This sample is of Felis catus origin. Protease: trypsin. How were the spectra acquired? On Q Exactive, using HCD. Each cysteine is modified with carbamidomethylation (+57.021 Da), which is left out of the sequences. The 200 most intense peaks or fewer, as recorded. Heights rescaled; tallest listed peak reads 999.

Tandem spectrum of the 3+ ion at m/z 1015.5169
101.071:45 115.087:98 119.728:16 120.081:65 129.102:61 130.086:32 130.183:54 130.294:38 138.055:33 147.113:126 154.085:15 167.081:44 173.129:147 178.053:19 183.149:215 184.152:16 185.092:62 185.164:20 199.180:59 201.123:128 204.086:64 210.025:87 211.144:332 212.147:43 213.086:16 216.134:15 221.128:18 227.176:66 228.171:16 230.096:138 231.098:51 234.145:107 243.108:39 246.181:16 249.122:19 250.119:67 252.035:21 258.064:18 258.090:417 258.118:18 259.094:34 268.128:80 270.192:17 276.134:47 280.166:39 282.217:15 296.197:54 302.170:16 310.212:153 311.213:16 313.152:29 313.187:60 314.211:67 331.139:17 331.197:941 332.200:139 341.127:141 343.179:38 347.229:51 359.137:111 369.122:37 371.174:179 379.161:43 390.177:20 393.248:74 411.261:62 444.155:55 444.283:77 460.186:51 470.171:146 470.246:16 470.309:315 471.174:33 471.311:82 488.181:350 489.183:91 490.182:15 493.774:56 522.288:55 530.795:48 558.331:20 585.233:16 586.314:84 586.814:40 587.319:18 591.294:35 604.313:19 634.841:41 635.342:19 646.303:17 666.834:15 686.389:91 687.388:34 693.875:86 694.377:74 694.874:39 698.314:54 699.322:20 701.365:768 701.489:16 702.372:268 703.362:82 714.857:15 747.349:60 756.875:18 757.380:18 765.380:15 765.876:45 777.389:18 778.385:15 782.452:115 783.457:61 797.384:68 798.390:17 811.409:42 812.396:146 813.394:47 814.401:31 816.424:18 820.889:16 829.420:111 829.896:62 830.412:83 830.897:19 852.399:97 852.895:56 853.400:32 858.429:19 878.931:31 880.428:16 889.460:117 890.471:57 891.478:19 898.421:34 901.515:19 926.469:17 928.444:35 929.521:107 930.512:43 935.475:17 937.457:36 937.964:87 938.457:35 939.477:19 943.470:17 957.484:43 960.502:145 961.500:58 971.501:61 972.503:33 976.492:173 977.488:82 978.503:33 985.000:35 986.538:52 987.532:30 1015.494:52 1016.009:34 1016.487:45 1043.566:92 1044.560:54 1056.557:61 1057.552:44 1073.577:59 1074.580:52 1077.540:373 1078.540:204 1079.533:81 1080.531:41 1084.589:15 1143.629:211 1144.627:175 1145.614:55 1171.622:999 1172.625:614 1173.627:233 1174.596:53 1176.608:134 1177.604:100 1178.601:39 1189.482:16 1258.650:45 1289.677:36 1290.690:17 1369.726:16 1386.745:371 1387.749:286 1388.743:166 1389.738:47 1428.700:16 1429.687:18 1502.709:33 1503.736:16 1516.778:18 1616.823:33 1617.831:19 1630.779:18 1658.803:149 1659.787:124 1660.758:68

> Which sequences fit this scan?
SILRPSQFGGQPCTEPLVTFQPCIPSK, 0.99

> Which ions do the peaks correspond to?
1171.622 -> b11, 331.197 -> y3, 701.365 -> y6, 1172.625 -> b11 isotope, 258.090 -> PC internal, 1077.540 -> y9, 1386.745 -> y12, 488.181 -> PCTE internal, 211.144 -> PL internal, 470.309 -> b4, 1387.749 -> y12 isotope, 702.372 -> y6 isotope, 1173.627 -> b11 2nd isotope, 183.149 -> PL-CO internal, 1143.629 -> a11, 1078.540 -> y9 isotope, 371.174 -> PCI internal, 976.492 -> y8, 1388.743 -> y12 2nd isotope, 310.212 -> PLV internal, 1658.803 -> b15, 173.129 -> a2, 812.396 -> y7-NH3, 341.127 -> PCT-H2O internal, 332.200 -> y3 isotope, 230.096 -> PC-CO internal, 1176.608 -> y10, 201.123 -> b2, 147.113 -> y1, 782.452 -> b7, 359.137 -> PCT internal, 829.420 -> y7, 929.521 -> b8, 234.145 -> y2, 1177.604 -> y10 isotope, 1043.566 -> b10, 686.389 -> PLVTFQ internal, 489.183 -> PCTE internal isotope, 693.875 -> y12²⁺, 586.314 -> b11²⁺, 471.311 -> b4 isotope, 977.488 -> y8 isotope, 444.283 -> y4, 694.377 -> y12²⁺ isotope, 314.211 -> b3, 120.081 -> imm. F, 829.896 -> b15²⁺, 411.261 -> PLVT internal, 185.092 -> PS internal, 783.457 -> b7 isotope, 129.102 -> y1-H2O, 313.187 -> y3-H2O, 493.774 -> b9²⁺, 522.288 -> b10²⁺, 296.197 -> b3-H2O, 698.314 -> PCTEPL internal, 986.538 -> b9, 231.098 -> TE internal, 1389.738 -> y12 3rd isotope, 813.394 -> y7-NH3 isotope, 276.134 -> QF internal, 101.071 -> imm. Q, 167.081 -> PS-H2O internal, 212.147 -> PL internal isotope, 811.409 -> y7-H2O, 634.841 -> b12²⁺, 586.814 -> b11²⁺ isotope, 694.874 -> y12²⁺ 2nd isotope, 1178.601 -> y10 2nd isotope, 243.108 -> GGQ internal, 937.457 -> y16²⁺, 259.094 -> PC internal isotope, 687.388 -> PLVTFQ internal isotope, 1616.823 -> y14, 130.086 -> y1-NH3, 814.401 -> y7-NH3 2nd isotope, 313.152 -> PSQ internal, 699.322 -> PCTEPL internal isotope, 390.177 -> QFGG internal, 558.331 -> PLVTF internal, 635.342 -> b12²⁺ isotope, 1617.831 -> y14 isotope, 604.313 -> y5, 249.122 -> TF internal, 221.128 -> TF-CO internal, 587.319 -> b11²⁺ 2nd isotope, 270.192 -> LR internal, 1369.726 -> y12-NH3, 1428.700 -> b13, 880.428 -> y15-NH3²⁺, 820.889 -> b15-H2O²⁺, 311.213 -> PLV internal isotope, 184.152 -> PL-CO internal isotope, 213.086 -> TE-H2O internal, 585.233 -> PCTEP internal, 216.134 -> y2-H2O, 490.182 -> PCTE internal 2nd isotope, 714.857 -> b13²⁺, 765.380 -> b14²⁺
Apparently also in the isolation window: LISLTDENALAGNEELTVK, 2+, precursor 1015.54. Ions: 227.176 -> b2, 246.181 -> y2, 347.229 -> y3, 889.460 -> y8, 957.484 -> b9, 960.502 -> y9, 1073.577 -> y10, 1144.627 -> y11